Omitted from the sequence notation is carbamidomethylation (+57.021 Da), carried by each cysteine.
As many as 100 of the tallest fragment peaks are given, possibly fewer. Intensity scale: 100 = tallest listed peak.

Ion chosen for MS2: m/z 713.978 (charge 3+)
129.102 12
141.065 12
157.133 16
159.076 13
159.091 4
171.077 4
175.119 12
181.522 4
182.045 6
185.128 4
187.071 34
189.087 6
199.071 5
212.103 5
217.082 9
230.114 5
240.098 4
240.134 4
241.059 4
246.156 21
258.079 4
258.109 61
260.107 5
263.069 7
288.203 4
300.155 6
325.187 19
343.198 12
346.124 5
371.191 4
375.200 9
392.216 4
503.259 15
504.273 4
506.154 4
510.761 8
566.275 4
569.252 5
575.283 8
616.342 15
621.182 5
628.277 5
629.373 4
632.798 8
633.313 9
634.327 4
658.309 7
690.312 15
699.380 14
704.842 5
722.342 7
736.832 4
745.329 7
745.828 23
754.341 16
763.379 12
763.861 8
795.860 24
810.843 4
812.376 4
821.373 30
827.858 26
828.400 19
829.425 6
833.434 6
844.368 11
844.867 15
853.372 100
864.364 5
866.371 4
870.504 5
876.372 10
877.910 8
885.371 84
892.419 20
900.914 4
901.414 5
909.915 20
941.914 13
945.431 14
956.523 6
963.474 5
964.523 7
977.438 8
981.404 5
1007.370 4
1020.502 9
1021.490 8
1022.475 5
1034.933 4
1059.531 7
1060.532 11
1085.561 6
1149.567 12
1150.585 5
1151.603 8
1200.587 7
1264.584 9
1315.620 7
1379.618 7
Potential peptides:
1) ADAIDM[+15.9949]QDDEKEM[+15.9949]LQEAR, probability 99%
Theoretical neutral mass: 2138.9096 Da
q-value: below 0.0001
Protein's organism: Toxoplasma gondii
Measured neutral mass: 2138.912 Da
Stretches of unproven order: A1-D2
Identified fragments:
mz,ion
853.37,y14-CH4SO++
885.37,y14++
258.11,b3
187.07,b2
827.86,y13++
795.86,y13-CH4SO++
745.83,y12-NH3++
246.16,y2
892.42,y7
909.92,y15-CH4SO++
157.13,int(AI-CO)
754.34,y12++
503.26,y4
616.34,y5
690.31,y11++
699.38,y6-CH4SO
945.43,y16-CH4SO++
159.08,a2
941.91,y15++
763.38,y6
1149.57,y9
343.20,a4
175.12,y1
876.37,y14-H2O++
375.20,y3
1264.58,y10
575.28,y9++
632.80,y10++
510.76,y8++
977.44,y16++
263.07,int(DM[+15.9949])
1379.62,y11
1200.59,y10-CH4SO
1315.62,y11-CH4SO
722.34,y12-CH4SO++
658.31,y11-CH4SO++
745.33,y12-H2O++
300.16,int(DAI)
1085.56,y9-CH4SO
956.52,y8-CH4SO
230.11,a3
628.28,y15+++
185.13,int(AI)
506.15,int(DM[+15.9949]QD)
240.10,b3-H2O
371.19,b4
566.28,y9-H2O++

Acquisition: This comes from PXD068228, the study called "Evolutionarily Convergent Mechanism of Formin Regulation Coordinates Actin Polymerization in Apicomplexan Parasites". The biological source of the sample is Toxoplasma gondii ME49. Sample details: strain: ME49; extract: in-gel tryptic digest. Proteins were subjected to digestion with trypsin. Which instrument? Orbitrap Eclipse.